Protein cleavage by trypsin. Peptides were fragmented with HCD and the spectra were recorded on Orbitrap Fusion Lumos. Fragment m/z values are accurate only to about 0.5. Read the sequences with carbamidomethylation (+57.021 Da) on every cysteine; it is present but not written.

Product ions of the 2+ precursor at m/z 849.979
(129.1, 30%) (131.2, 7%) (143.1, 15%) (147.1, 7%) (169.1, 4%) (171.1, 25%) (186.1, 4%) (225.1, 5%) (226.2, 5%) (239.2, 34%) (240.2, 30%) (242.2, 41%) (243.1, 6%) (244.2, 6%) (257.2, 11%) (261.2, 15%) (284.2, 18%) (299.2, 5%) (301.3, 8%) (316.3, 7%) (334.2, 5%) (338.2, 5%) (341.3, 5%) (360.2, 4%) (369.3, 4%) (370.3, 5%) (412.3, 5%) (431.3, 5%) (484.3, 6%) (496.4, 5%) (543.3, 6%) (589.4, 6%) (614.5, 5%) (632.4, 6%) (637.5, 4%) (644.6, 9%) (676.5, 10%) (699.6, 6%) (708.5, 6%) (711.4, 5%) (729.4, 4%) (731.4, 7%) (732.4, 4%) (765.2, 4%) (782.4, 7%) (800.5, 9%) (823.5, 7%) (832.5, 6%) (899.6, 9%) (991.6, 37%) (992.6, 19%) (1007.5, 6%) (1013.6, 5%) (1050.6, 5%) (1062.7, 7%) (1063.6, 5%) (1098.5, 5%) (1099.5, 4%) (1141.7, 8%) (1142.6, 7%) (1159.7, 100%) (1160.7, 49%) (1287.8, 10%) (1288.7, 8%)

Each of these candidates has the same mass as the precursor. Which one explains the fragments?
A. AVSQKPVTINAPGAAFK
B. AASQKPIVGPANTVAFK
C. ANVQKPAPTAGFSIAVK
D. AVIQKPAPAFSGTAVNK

Answer: D, AVIQKPAPAFSGTAVNK.

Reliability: 99%
Peak annotations: 129.1 = y1-H2O | 143.1 = a2 | 147.1 = y1 | 171.1 = b2 | 261.2 = y2 | 284.2 = b3 | 360.2 = y3 | 412.3 = b4 | 431.3 = y4 | 496.4 = y10++ | 589.4 = y6 | 637.5 = b6 | 644.6 = y13++ | 676.5 = y7 | 708.5 = b7 | 823.5 = y8 | 991.6 = y10 | 992.6 = y10 M+1 | 1062.7 = y11 | 1063.6 = y11 M+1 | 1141.7 = y12-H2O | 1159.7 = y12 | 1160.7 = y12 M+1 | 1287.8 = y13 | 1288.7 = y13 M+1